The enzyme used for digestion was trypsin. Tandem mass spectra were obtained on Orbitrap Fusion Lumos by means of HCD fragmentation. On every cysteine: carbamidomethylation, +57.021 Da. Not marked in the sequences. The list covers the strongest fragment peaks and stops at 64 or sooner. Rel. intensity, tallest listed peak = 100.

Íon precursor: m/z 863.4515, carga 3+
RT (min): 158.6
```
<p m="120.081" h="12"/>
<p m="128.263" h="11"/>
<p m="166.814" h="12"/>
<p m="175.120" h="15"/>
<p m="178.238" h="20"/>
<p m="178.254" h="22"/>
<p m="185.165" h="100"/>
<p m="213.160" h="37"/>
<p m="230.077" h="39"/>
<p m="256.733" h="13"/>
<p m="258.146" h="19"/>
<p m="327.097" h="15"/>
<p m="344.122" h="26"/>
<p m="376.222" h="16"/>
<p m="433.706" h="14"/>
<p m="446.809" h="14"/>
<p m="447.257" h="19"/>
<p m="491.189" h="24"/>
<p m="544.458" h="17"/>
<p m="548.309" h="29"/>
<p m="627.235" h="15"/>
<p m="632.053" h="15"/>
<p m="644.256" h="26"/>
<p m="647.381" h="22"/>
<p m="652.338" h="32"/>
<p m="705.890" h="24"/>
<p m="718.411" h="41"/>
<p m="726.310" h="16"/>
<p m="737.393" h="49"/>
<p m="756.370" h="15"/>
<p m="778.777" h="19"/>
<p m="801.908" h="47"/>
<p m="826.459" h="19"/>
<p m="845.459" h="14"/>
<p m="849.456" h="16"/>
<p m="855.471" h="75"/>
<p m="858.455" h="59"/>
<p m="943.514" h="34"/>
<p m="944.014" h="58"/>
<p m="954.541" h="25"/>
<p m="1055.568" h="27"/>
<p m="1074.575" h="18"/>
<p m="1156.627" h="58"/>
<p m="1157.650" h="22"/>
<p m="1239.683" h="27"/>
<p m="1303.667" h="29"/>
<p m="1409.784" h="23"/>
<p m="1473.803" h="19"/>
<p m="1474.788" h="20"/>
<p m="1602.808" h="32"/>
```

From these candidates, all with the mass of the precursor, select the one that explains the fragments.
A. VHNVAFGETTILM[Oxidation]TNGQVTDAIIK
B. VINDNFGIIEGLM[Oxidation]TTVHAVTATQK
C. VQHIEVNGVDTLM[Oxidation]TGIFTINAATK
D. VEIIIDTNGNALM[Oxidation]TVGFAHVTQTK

B, sequence VINDNFGIIEGLM[Oxidation]TTVHAVTATQK.

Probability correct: 99%
Fragment annotation:
| m/z | ion |
|---|---|
| 376.222 | y3 |
| 447.257 | y4 |
| 548.309 | y5 |
| 647.381 | y6 |
| 718.411 | y7 |
| 855.471 | y8 |
| 954.541 | y9 |
| 1156.627 | y11 |
| 1303.667 | y12 |
| 652.338 | y12++ |
| 737.393 | y14++ |
| 1602.808 | y15 |
| 801.908 | y15++ |
| 858.455 | y16++ |
| 943.514 | y18++ |
| 213.160 | b2 |
| 258.146 | y2-NH3 |
| 1409.784 | y14-CH4SO |
| 826.459 | y16-CH4SO++ |
| 849.456 | y16-H2O++ |
| 185.165 | a2 |
| 230.077 | int. ND |
| 344.122 | int. NDN |
| 491.189 | int. NDNF |
| 120.081 | Imm-F |
| 944.014 | y18++ M+1 |